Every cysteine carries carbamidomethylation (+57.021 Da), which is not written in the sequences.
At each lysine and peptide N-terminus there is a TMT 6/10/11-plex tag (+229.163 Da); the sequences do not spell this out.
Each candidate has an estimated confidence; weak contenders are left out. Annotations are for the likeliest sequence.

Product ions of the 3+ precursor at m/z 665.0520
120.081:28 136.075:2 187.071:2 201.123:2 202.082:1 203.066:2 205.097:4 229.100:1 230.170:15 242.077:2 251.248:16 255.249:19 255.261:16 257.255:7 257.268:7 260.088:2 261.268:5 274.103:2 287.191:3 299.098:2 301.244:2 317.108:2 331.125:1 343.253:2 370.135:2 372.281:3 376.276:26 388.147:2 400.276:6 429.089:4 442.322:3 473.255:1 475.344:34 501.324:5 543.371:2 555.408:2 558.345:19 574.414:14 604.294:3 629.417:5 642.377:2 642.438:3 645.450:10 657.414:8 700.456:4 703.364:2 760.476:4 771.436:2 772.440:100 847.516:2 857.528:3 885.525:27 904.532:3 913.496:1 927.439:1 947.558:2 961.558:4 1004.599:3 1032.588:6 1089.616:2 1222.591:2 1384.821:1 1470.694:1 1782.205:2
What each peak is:
- y1, 376.28
- y2, 475.34
- y3, 574.41
- y4, 645.45
- y5, 760.48
- y6, 847.52
- y7, 904.53
- y8, 961.56
- b1, 287.19
- b2, 400.28
- b3, 501.32
- b4, 558.35
- b5, 657.41
- b6, 772.44
- b7, 885.53
- b8, 1032.59
- b9, 1089.62
- a2, 372.28
- a5, 629.42
- a7, 857.53
- a8, 1004.60
- DA internal, 187.07
- GGS internal, 202.08
- SD internal, 203.07
- FG internal, 205.10
- GSD-H2O internal, 242.08
- GSD internal, 260.09
- SDA internal, 274.10
- GGSD internal, 317.11
- GSDA internal, 331.13
- Imm-F, 120.08
- whole tag, 230.17
Proposed sequence: GITGVDLFGGSDAVVK, confident
PTMs: only the fixed ones
Elemental formula: C84[13C]8H151N19[15N]2O27
Calculated mass: 1992.1297 Da
Share of listed intensity explained: 74%
Backbone bonds with an ion: 15 of 15
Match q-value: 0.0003
Protein: Coatomer subunit alpha (A0A3Q2DRP1)
Location: 183-198
Organism: Cyprinodon variegatus

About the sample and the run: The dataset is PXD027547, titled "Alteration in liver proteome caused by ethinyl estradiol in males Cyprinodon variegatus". Source species: Cyprinodon variegatus. The sample: run type: fraction series; material: liver; sex: male; TMT mix: 5 ethinyl estradiol 100 ng/L pools and 5 solvent control (DMSO) pools; time: 7 days exposure. Digested with trypsin. Source instrument: LTQ Orbitrap Elite.